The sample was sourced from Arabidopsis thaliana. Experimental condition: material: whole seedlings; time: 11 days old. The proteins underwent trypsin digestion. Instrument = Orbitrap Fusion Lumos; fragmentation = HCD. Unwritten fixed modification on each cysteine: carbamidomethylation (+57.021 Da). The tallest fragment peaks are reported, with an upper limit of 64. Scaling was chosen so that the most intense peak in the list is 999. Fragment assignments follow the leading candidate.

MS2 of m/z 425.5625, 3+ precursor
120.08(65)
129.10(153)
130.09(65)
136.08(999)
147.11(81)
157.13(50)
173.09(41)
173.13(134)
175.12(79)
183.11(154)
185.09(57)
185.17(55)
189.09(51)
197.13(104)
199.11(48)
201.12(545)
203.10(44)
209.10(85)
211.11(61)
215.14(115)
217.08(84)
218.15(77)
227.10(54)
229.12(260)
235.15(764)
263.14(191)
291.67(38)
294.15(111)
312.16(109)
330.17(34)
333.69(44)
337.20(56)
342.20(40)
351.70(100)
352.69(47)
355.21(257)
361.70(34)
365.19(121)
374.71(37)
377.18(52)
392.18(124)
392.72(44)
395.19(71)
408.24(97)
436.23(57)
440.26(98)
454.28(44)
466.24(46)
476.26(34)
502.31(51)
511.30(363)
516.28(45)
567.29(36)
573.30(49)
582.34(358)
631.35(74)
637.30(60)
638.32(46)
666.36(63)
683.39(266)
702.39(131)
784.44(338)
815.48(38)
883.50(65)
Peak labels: y1 +K 147.11, y2 +A 218.15, y3 +H 355.21, y4 +V 454.28, y5 +G 511.30, y6 +A 582.34, y6++ 291.67, y7 +T 683.39, y7++ 342.20, y8 +T 784.44, y8++ 392.72, y9 +V 883.50, b2 +YV 263.14, b3 +E 392.18, y1-H2O 129.10, y1-NH3 130.09, y2-NH3 201.12, y3-H2O 337.20, y7-NH3 666.36, y7-NH3++ 333.69, a2 235.15, int. TA 173.09, int. TT-H2O 185.09, int. TT 203.10, int. HA 209.10, int. VE-H2O 211.11, int. VE 229.12, int. GVH 294.15, int. EVT-H2O 312.16, int. EVT 330.17, int. AGVH 365.19, imm(Y) 136.08
Assignment: YVEVTTAGVHAK
Confidence: 99%
Not ruled out: none
Modified residues: none
Chemical formula: C57H91N15O18
Calculated monoisotopic mass: 1273.6667 Da
Error: -0.8 ppm
Precursor neutral mass: 1273.666 Da
Cleavage: one end was not made by the enzyme
Order not shown by the fragments: Y1-V2